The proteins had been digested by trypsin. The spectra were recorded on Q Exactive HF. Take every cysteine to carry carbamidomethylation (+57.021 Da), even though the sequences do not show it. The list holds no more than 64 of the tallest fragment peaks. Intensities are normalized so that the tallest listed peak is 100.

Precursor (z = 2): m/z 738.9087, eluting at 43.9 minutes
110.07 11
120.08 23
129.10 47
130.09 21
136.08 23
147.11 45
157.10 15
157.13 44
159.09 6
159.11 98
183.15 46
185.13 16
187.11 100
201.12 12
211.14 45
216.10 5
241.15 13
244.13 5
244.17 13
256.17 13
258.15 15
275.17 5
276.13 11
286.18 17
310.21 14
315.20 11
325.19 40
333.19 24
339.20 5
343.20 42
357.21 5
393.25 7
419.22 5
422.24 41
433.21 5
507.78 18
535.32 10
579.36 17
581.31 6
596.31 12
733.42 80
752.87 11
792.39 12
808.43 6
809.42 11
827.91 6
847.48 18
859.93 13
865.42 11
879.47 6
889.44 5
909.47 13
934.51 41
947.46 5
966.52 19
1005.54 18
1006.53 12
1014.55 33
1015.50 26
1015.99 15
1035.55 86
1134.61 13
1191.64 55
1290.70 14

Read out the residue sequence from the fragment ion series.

Taking the precursor at m/z 738.9087 with its charge of 2+, we get a neutral mass of 1475.803 Da.

y series, read from the C-terminus, beginning at water plus a proton (19.018):
y1 147.11: +128.09 = K
y2 275.17: +128.06 = Q
y3 422.24: +147.07 = F
y4 535.32: +113.08 = L/I
y6 733.42: +198.10 = possibly P + T (order not shown)
y7 847.48: +114.06 = N
y8 934.51: +87.03 = S
y9 1035.55: +101.04 = T
y10 1134.61: +99.06 = V
y11 1191.64: +57.03 = G
y12 1290.70: +99.06 = V
Gap from the last y ion to MH+: 186.11 = possibly S + V (order not shown)

b-ion ladder, read starting at the N-terminus, from a single proton (1.007):
b2 187.11: +186.10 = possibly S + V (order not shown)
b3 286.18: +99.07 = V
b4 343.20: +57.02 = G

These singly charged ions give only part of the sequence: [186.10 Da]VGVTSN[198.10 Da]LFQK. Read L as L or I.

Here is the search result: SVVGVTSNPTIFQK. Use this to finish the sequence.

186.10 Da is SV, whose residues add up to 186.100.
198.10 Da is PT, whose residues add up to 198.100.
The peptide's calculated mass is 1475.798 Da.

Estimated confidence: 0.99
Peak labels: {"b2": 187.11, "a2": 159.11, "y9": 1035.55, "y6": 733.42, "y11": 1191.64, "y1-H2O": 129.10, "y1": 147.11, "b4": 343.20, "y8": 934.51, "y3": 422.24, "b4-H2O": 325.19, "Imm-F": 120.08, "y1-NH3": 130.09, "y7": 847.48, "b3": 286.18, "y2-NH3": 258.15, "internal-VG": 157.10, "y12": 1290.70, "y10": 1134.61, "internal-VVG": 256.17, "internal-VT": 201.12, "internal-FQ": 276.13, "a4": 315.20, "y4": 535.32, "internal-VGVT": 357.21, "y2": 275.17}